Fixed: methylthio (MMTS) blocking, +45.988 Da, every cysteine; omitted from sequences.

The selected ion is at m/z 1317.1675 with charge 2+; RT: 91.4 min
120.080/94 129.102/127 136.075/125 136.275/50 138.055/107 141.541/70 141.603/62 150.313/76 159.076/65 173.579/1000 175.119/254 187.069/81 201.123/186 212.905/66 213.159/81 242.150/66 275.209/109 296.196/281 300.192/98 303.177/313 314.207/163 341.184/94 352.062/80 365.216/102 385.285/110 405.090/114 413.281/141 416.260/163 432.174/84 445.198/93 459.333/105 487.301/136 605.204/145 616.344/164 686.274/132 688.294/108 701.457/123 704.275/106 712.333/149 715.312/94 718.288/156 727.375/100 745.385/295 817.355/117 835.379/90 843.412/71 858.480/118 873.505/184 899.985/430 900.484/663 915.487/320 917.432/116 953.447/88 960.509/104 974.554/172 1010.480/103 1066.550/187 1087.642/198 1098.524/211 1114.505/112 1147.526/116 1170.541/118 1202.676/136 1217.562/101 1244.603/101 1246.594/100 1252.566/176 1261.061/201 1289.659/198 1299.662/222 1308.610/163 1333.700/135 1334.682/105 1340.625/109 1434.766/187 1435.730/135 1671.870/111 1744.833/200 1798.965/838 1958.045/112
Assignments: 1798.965 is y17 | 900.484 is y17++ M+1 | 899.985 is y17++ | 296.196 is b3-H2O | 1087.642 is y10 | 1434.766 is y13 | 201.123 is b2 | 873.505 is y8 | 974.554 is y9 | 314.207 is b3 | 413.281 is b4 | 1202.676 is y11 | 1333.700 is y12 | 129.102 is y1-H2O | 701.457 is y6 | 817.355 is b8-H2O | 275.209 is y2 | 459.333 is y4 | 365.216 is int(PGPI) | 300.192 is int(SLV) | 835.379 is b8 | 352.062 is int(CDS)
Hits:
* LSLVCDSAPGPITMDLTGDLEALKK	very strong
Molecular formula: C113H193N27O38S3
Calculated monoisotopic mass: 2632.3162 Da
Mass error: +1.6 ppm
Bonds covered: 13 of 24
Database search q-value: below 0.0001
Protein: Rho GDP-dissociation inhibitor 2 (Arhgdib, Q61599)
Species: Mus musculus
Order not shown by the fragments: L1-S2, C5-A8, P9-I12, G18-D19, L20-E21, A22-L23

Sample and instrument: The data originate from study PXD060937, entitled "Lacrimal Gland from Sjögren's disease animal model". The sample under study is from Mus musculus. The study compares the lacrimal gland proteome of a mouse model of Sjögren's disease and aqueous-deficient dry eye with wild-type control mice. Lacrimal glands from 38-week-old male NOD-derived NOR/LtJ mice and age- and sex-matched BALB/c controls were analysed by label-free quantitative proteomics. The sample: material: lacrimal gland; strain: NOR/LtJ (NOD-derived); health: Sjögren's disease model (dry eye); time: 38 weeks of age; extract: urea lysate, S-Trap tryptic digest. The sample was digested using trypsin. Data were collected with HCD fragmentation on Orbitrap Fusion ETD.